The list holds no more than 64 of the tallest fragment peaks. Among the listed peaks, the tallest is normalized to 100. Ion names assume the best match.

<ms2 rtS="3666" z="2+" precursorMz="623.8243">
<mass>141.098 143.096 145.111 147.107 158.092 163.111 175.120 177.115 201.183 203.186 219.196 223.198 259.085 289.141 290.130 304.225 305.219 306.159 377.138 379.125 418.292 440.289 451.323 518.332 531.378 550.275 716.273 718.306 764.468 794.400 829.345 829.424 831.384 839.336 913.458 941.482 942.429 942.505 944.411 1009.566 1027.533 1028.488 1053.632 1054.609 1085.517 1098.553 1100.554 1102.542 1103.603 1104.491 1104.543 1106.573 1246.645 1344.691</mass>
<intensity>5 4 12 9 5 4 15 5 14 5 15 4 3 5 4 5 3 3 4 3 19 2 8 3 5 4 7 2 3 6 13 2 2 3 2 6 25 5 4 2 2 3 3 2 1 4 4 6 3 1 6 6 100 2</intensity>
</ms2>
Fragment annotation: 175.120 y1+, 306.159 y2+, 716.273 y5+, 829.345 y6+, 418.292 b1+, 531.378 b2+, 941.482 b5+, 158.092 y1-NH3+
Top hit: [+304.2054]-LLC[+45.9877]NFMR
Reliability: good, 90%
Modified residues: an iTRAQ 8-plex tag on the N-terminus and methylthio (MMTS) blocking on C3 | Elemental formula: C47[13C]7H91N14[15N]O12S3 | Matched intensity: 18% | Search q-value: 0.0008 | Protein match: Proteasome subunit alpha type-1 (PSMA1, P25786) | Position in protein: 83-89 | Observed mass: 1245.634 Da

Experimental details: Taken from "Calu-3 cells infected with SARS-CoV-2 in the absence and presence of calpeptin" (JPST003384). The sample was sourced from Homo sapiens. The sample: strain: Calu-3; material: cells. Proteins were cut into peptides with trypsin. Acquisition instrument: TripleTOF 5600.